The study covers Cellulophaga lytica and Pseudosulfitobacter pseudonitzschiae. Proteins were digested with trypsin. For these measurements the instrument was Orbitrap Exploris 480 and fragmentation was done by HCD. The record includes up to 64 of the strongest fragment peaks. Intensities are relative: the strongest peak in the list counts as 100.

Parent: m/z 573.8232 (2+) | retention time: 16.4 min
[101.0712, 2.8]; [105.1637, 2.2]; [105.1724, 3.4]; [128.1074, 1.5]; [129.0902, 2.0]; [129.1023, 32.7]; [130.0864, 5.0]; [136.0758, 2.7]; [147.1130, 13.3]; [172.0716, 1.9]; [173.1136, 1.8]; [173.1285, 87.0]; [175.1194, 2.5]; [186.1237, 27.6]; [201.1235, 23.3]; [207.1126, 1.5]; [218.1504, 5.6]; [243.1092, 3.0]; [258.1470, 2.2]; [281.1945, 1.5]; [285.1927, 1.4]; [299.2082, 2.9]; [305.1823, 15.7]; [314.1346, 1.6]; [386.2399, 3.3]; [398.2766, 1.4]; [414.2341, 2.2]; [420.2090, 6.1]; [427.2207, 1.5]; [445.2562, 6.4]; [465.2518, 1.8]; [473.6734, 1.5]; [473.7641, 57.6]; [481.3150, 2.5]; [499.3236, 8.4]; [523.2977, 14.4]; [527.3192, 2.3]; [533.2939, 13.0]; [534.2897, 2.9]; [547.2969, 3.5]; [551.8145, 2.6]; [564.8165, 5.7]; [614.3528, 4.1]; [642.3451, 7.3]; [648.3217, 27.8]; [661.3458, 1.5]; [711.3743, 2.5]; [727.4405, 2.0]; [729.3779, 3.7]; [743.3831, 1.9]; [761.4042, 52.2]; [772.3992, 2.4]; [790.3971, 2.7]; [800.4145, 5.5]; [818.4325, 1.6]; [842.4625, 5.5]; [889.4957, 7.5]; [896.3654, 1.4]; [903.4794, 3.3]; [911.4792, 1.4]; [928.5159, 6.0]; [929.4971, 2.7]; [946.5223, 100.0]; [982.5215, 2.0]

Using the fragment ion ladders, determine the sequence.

Precursor m/z 573.8232, charge 2+, neutral mass 1145.632 Da.

y-ion ladder, read starting at the C-terminus, from H2O plus a proton (19.018):
y1 147.1130: +128.0952 = K
y2 218.1504: +71.0374 = A
y3 305.1823: +87.0319 = S
y4 420.2090: +115.0267 = D
y5 533.2939: +113.0849 = L/I
y6 648.3217: +115.0278 = D
y7 761.4042: +113.0825 = L/I
y8 889.4957: +128.0915 = K
y9 946.5223: +57.0266 = G
What is left from the last y ion to MH+: 200.12 = a gap (could be L/I + S, or T + V, in either order)

The b ions, taken from the N-terminus, build up from a proton (1.007):
b2 201.1235: +200.1162 = a gap (could be L/I + S, or T + V, in either order)
b3 258.1470: +57.0235 = G
b4 386.2399: +128.0929 = K
b5 499.3236: +113.0837 = L/I
b6 614.3528: +115.0292 = D
b7 727.4405: +113.0877 = L/I
b8 842.4625: +115.0220 = D
b9 929.4971: +87.0346 = S
Whole peptide (MH+, less water) minus the last b ion: 199.13 = a gap (could be A + K, in either order)

Putting the steps together: {200.1162}GKLDLDSAK. This is not a full sequence. Read L as L or I.

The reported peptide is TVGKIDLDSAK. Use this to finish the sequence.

The gap of 200.1162 is TV, calculated 200.116.
Peptide mass: 1145.629 Da (calculated).

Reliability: very strong
Matched peaks:
mz,ion
147.1130,y1
218.1504,y2
305.1823,y3
420.2090,y4
533.2939,y5
648.3217,y6
761.4042,y7
889.4957,y8
445.2562,y8 2+
946.5223,y9
473.7641,y9 2+
523.2977,y10 2+
201.1235,b2
258.1470,b3
386.2399,b4
499.3236,b5
614.3528,b6
727.4405,b7
842.4625,b8
929.4971,b9
465.2518,b9 2+
129.1023,y1-H2O
130.0864,y1-NH3
928.5159,y9-H2O
481.3150,b5-H2O
911.4792,b9-H2O
982.5215,b10-H2O
173.1285,a2
564.8165,precursor-H2O 2+
186.1237,internal-GK
285.1927,internal-VGK
299.2082,internal-GKI
398.2766,internal-VGKI
414.2341,internal-GKID